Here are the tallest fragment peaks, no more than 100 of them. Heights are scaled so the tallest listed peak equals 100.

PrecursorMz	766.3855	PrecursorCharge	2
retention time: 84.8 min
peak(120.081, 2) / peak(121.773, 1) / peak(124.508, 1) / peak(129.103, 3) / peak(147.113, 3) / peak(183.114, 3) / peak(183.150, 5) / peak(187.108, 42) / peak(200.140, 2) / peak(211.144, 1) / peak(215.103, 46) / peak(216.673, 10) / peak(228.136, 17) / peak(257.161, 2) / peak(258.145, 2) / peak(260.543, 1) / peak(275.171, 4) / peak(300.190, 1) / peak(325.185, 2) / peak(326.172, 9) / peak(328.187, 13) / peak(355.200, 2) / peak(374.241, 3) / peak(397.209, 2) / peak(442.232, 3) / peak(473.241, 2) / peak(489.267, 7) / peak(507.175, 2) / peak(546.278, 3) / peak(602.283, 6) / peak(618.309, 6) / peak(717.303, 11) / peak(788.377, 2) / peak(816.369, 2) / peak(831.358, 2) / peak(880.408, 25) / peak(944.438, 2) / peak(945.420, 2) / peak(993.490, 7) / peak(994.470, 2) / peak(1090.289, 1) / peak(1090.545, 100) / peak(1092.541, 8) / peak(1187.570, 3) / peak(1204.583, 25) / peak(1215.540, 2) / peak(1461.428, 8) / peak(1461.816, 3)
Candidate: DVINPLDFEDVQK
Confidence in the match: 99%
Other candidates: -
Elemental formula: C68H106N16O24; Theoretical neutral mass: 1530.7566 Da; Explained intensity: 83%; Backbone bonds with an ion: 10 of 12; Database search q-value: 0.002; Precursor neutral mass: 1530.756 Da; Residues the ladder does not order: D1-V2, D7-F8
Peak identities:
| m/z | ion |
|---|---|
| 120.081 | Imm-F |
| 129.103 | y1-H2O+ |
| 147.113 | y1+ |
| 183.150 | int. PL-CO |
| 187.108 | a2+ |
| 200.140 | int. IN-CO |
| 211.144 | int. PL |
| 215.103 | b2+ |
| 228.136 | int. IN |
| 257.161 | y2-H2O+ |
| 258.145 | y2-NH3+ |
| 275.171 | y2+ |
| 300.190 | a3+ |
| 325.185 | int. INP |
| 326.172 | int. PLD |
| 328.187 | b3+ |
| 374.241 | y3+ |
| 442.232 | b4+ |
| 473.241 | int. PLDF |
| 489.267 | y4+ |
| 507.175 | int. DFED |
| 602.283 | int. PLDFE |
| 618.309 | y5+ |
| 880.408 | y7+ |
| 993.490 | y8+ |
| 1090.545 | y9+ |
| 1187.570 | y10-NH3+ |
| 1204.583 | y10+ |

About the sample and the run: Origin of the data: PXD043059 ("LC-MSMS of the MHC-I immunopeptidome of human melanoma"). The biological material was derived from Homo sapiens. Sample conditions: extract: MHC class I immunoprecipitated peptides. Data were acquired on peptides that had not been treated with a protease. Measurements were performed with orbitrap as the instrument.